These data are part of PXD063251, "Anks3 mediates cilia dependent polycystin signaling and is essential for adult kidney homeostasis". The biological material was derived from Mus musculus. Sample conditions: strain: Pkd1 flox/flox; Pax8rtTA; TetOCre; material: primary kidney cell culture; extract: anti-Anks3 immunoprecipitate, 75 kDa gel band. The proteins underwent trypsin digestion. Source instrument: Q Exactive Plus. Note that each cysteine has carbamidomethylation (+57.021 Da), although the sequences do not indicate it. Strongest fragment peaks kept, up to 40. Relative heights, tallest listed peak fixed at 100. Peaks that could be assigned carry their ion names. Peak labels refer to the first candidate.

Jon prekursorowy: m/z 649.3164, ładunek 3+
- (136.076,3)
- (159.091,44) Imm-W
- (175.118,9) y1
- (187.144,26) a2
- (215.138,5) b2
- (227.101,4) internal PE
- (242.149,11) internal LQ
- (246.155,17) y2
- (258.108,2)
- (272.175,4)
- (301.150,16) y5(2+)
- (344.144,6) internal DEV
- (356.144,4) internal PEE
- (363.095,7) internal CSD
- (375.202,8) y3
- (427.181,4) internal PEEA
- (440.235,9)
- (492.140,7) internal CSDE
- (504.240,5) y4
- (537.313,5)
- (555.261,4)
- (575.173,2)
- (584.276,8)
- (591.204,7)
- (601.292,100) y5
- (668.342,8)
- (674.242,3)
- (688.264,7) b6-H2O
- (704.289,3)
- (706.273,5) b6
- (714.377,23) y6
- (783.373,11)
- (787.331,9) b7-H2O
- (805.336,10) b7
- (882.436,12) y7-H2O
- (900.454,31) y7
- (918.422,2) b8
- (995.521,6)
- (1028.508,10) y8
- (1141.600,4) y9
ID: TICSDEVLQWLPEEAR (very strong)
Mods: only the fixed ones
Elemental formula: C84H132N22O29S
Monoisotopic mass: 1944.9251 Da
Precursor mass error: +1.2 ppm
Backbone bonds with an ion: 11 of 15
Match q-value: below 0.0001
Protein match: LLGL scribble cell polarity complex component 2 (Llgl2, Q3TJ91)
Precursor neutral mass: 1944.927 Da